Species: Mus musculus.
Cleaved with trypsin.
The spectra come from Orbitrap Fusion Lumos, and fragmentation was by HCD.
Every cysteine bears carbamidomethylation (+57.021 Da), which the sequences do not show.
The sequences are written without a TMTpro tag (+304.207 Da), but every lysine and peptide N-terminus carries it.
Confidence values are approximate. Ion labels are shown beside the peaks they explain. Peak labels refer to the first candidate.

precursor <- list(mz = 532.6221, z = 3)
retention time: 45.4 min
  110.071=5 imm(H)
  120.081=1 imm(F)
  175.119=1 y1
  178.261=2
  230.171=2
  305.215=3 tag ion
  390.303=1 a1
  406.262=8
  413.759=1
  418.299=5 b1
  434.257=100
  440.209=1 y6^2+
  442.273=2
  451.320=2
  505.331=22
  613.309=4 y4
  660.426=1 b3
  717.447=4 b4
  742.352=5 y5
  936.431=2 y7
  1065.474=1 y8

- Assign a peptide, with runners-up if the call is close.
  1) LIEGHEYQFR (99%)